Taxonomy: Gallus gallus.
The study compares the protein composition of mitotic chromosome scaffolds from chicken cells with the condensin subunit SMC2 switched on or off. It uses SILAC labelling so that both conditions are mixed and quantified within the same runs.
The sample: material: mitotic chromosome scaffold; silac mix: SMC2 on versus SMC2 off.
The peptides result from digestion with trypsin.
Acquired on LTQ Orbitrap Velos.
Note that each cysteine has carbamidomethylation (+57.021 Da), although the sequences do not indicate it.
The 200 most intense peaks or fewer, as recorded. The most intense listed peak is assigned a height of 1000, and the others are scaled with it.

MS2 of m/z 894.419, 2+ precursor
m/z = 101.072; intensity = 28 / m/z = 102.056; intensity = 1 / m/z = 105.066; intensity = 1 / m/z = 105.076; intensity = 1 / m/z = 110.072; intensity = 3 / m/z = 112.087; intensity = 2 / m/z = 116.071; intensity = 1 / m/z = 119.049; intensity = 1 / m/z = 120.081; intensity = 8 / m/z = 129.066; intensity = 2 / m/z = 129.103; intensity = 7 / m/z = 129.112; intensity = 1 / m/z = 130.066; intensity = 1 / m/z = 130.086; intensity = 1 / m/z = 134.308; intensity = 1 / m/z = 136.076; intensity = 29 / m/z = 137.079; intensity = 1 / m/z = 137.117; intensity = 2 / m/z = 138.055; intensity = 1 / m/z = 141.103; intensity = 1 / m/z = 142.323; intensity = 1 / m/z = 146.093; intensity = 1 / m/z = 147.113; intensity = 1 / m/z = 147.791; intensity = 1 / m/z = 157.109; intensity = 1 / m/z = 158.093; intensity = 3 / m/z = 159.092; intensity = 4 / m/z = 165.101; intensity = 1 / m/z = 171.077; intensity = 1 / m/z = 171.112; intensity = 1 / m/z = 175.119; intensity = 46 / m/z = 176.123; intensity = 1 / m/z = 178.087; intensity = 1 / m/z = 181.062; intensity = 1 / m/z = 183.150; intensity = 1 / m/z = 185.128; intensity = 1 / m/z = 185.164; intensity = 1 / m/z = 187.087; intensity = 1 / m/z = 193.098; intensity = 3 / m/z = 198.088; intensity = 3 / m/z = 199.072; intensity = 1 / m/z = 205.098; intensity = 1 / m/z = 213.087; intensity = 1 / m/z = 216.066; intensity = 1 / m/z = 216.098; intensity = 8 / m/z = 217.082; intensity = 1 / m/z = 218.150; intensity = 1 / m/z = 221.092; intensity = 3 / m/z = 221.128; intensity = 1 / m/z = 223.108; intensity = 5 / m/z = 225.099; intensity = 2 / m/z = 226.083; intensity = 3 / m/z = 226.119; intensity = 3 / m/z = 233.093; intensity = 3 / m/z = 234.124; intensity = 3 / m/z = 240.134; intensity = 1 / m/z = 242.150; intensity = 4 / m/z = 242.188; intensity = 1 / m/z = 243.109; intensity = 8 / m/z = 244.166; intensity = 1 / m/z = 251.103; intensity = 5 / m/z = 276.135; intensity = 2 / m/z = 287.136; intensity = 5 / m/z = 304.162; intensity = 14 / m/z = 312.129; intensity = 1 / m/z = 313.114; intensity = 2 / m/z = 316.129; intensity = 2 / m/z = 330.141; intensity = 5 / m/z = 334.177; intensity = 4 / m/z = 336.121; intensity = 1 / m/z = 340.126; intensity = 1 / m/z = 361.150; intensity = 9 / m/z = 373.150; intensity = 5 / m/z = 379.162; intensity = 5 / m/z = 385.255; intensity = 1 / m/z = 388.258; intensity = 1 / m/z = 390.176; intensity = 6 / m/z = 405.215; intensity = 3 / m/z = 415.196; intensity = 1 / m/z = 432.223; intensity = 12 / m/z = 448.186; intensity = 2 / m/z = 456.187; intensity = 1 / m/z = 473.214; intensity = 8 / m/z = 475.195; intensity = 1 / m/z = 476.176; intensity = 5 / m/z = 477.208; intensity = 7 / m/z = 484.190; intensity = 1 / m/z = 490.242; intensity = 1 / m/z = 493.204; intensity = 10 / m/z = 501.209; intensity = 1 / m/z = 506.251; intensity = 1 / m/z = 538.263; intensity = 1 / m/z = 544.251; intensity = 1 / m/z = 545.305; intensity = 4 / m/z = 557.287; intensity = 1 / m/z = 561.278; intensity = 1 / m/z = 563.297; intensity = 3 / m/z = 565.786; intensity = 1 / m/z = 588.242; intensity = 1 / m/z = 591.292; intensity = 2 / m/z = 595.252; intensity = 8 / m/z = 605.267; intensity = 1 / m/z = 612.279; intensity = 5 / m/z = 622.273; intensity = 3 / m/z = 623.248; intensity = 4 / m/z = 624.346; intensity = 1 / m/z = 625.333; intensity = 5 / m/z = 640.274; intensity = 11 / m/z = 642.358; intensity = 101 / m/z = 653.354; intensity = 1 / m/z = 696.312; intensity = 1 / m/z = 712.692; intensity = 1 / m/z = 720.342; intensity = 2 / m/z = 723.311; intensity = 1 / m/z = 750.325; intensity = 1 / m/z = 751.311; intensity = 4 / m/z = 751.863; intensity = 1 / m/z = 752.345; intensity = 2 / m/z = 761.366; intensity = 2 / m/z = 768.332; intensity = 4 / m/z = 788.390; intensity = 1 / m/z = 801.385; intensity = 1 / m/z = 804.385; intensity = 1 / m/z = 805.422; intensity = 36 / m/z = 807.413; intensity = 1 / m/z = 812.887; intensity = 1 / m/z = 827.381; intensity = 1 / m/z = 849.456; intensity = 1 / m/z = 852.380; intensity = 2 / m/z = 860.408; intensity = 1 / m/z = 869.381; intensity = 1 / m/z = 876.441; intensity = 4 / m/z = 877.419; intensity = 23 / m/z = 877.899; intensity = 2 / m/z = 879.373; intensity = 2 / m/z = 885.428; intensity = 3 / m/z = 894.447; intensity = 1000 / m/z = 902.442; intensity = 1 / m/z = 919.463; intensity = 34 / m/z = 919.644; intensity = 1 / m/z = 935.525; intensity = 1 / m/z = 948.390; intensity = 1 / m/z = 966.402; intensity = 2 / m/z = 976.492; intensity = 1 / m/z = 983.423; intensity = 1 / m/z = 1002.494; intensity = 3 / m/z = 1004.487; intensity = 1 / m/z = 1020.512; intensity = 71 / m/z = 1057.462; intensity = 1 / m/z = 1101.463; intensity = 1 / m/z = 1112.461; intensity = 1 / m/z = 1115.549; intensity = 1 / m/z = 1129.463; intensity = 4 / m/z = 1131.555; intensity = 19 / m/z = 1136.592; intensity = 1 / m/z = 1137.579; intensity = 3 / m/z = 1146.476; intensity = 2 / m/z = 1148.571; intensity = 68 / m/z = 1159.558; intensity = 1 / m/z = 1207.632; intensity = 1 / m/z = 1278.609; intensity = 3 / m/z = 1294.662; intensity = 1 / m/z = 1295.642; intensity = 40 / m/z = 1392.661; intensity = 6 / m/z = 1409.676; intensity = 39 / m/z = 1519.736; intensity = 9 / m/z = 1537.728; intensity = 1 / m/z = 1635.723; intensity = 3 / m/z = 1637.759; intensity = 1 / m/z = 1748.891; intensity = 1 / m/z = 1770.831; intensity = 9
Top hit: YSQNFQTNYPLQER (near certain)
Mods: none
Chemical formula: C79H114N22O26
Calculated monoisotopic mass: 1786.8275 Da
Backbone bonds with an ion: 13 of 13
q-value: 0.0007
Organism: Gallus gallus
Order not fixed by the main ion series: none
Fragment annotation: 101.072 immonium Q, 102.056 immonium E, 112.087 immonium R-NH3, 120.081 immonium F, 129.112 immonium R, 136.076 immonium Y, 137.079 immonium Y 13C, 157.109 y1-H2O, 158.093 y1-NH3, 175.119 y1, 176.123 y1 13C, 198.088 int(SQ-H2O), 216.098 int(SQ), 223.108 a2, 233.093 b2-H2O, 242.150 int(LQ), 243.109 int(QN), 251.103 b2, 276.135 int(FQ), 287.136 y2-NH3, 304.162 y2, 312.129 int(SQN-H2O), 330.141 int(SQN), 361.150 b3-H2O, 379.162 b3, 390.176 int(QNF), 415.196 y3-NH3, 432.223 y3, 475.195 b4-H2O, 476.176 b4-NH3, 477.208 int(SQNF), 493.204 b4, 545.305 y4, 565.786 y9-H2O²⁺, 612.279 a5, 623.248 b5-NH3, 624.346 y5-H2O, 625.333 y5-NH3, 640.274 b5, 642.358 y5, 750.325 b6-H2O, 751.311 b6-NH3, 768.332 b6, 788.390 y6-NH3, 805.422 y6, 812.887 y13²⁺, 869.381 b7, 902.442 y7-NH3, 919.463 y7, 966.402 b8-NH3, 983.423 b8, 1002.494 y8-H2O, 1020.512 y8, 1129.463 b9-NH3, 1146.476 b9, 1148.571 y9, 1278.609 y10-NH3, 1295.642 y10, 1392.661 y11-NH3, 1409.676 y11, 1519.736 y12-H2O, 1537.728 y12